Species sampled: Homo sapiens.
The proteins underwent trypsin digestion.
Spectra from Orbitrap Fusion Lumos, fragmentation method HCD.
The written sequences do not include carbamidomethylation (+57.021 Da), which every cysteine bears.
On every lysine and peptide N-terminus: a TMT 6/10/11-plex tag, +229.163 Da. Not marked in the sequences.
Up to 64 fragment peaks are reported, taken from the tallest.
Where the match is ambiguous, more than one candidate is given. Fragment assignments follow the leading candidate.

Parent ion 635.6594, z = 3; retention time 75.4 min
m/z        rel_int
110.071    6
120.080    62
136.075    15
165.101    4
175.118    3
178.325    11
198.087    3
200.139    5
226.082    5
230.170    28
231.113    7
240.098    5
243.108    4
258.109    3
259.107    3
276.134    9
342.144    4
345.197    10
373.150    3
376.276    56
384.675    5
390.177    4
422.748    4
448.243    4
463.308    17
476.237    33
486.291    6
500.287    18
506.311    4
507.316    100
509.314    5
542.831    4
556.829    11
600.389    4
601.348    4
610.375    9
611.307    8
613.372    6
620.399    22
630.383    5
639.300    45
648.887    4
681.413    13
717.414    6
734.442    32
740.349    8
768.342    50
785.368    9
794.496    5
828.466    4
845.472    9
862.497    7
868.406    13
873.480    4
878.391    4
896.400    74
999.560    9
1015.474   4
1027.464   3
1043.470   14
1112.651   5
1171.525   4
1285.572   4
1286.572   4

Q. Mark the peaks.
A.
- 376.276: y1 +K
- 507.316: y2 +M
- 620.399: y3 +I
- 734.442: y4 +N
- 862.497: y5 +Q
- 345.197: b1 +D
- 476.237: b2 +M
- 639.300: b3 +Y
- 768.342: b4 +E
- 896.400: b5 +Q
- 1043.470: b6 +F
- 1171.525: b7 +Q
- 1285.572: b8 +N
- 717.414: y4-NH3
- 845.472: y5-NH3
- 878.391: b5-H2O
- 448.243: a2
- 611.307: a3
- 740.349: a4
- 868.406: a5
- 1015.474: a6
- 240.098: internal EQ-H2O
- 243.108: internal QN
- 258.109: internal EQ
- 276.134: internal QF
- 390.177: internal FQN
- 120.080: immonium F
- 136.075: immonium Y
- 230.170: cleaved tag
- 1286.572: b8+i

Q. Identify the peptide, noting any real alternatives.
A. DMYEQFQNIMK
P(correct): 99%

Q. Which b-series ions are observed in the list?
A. b1, b2, b3, b4, b5, b6, b7 and b8.

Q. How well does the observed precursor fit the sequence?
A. Compared with the calculated m/z (635.6599), the error amounts to -0.7 ppm.

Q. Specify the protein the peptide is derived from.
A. Signal recognition particle subunit SRP54 (SRP54, P61011), residues 331 to 341.

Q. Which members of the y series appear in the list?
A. y1, y2, y3, y4 and y5.